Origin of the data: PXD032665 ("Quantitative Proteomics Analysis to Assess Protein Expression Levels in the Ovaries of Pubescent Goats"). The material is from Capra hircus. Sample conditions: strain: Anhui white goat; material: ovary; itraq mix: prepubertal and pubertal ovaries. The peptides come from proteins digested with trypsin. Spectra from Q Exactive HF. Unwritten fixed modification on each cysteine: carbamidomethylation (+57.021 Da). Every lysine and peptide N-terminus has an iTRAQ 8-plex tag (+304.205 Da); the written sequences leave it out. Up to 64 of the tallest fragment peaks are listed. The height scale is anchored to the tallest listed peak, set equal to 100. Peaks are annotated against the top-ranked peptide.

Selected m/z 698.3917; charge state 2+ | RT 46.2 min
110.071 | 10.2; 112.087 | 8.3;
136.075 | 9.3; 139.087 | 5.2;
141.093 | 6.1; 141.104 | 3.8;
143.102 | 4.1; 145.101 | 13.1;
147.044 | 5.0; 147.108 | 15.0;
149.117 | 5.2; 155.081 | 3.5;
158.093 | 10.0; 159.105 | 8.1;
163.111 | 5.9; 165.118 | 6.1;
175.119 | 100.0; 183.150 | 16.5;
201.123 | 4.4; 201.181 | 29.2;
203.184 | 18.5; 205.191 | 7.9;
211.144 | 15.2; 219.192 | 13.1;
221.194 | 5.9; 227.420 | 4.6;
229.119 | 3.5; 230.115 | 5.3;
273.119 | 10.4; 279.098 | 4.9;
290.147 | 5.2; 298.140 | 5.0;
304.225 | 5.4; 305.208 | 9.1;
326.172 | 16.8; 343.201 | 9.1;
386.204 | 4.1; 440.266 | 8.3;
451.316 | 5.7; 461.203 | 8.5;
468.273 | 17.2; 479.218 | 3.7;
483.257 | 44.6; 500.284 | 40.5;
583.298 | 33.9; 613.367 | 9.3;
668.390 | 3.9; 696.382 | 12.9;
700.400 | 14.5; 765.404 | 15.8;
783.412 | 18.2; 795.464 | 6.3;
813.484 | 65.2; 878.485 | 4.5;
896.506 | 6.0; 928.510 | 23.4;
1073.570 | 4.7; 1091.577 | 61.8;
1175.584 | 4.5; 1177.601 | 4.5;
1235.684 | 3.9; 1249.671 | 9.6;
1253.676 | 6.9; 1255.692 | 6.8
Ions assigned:
175.119 y1
813.484 y7
483.257 y4-17
500.284 y4
583.298 b2
928.510 y8
783.412 b4
468.273 b1
326.172 int. PLD
183.150 int. LP-28
765.404 b4-18
211.144 int. LP
700.400 y6
696.382 b3
273.119 y2-17
158.093 y1-17
136.075 Imm-Y
613.367 y5
112.087 Imm-R-17
795.464 y7-18
896.506 b5
290.147 y2
878.485 b5-18
201.123 int. LS
386.204 y3-17
668.390 a3
229.119 int. DL
Call: YDLSLPLDR
Estimated probability: 0.99
Chemical formula: C56[13C]7H102N15[15N]O19
Monoisotopic mass: 1394.7712 Da
Error: -1.7 ppm
Bond coverage: 7 of 8
Residues whose order the peaks leave open: P6-L7